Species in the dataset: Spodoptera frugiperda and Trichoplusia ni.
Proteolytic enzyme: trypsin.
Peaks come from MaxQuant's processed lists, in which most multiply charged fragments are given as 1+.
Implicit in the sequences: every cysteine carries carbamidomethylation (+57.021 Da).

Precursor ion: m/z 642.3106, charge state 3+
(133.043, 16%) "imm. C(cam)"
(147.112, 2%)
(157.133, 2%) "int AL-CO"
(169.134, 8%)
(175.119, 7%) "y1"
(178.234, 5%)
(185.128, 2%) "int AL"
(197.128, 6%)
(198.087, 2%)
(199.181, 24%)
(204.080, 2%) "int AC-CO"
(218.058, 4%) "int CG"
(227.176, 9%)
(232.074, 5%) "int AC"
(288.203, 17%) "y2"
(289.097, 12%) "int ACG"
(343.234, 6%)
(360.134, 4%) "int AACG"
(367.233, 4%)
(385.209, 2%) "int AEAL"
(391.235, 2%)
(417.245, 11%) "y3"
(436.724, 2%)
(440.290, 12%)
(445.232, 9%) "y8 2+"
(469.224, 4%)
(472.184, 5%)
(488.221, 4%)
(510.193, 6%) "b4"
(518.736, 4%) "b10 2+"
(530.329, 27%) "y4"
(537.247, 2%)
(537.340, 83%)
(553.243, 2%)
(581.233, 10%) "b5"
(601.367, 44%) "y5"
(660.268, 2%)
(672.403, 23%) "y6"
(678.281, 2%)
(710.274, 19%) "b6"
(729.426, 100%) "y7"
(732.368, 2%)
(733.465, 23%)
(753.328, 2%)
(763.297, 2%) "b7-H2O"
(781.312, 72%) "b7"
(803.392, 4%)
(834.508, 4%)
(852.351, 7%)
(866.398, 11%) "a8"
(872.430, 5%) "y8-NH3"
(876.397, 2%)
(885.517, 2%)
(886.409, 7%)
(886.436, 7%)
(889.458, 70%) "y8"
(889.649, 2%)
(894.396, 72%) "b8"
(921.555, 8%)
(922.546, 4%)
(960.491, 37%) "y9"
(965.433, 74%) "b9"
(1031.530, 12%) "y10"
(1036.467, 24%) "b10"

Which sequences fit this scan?
DEQHAEALAACGAALELR, 99%

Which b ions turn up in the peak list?
b4, b5, b6, b7, b8, b9 and b10.

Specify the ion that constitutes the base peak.
Identity of m/z 729.426: y7 - the last 7 residues (GAALELR), charge 1+.

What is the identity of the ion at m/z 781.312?
The peak at m/z 781.312 is the ion b7, which here means the first 7 residues (DEQHAEA), charge 1+.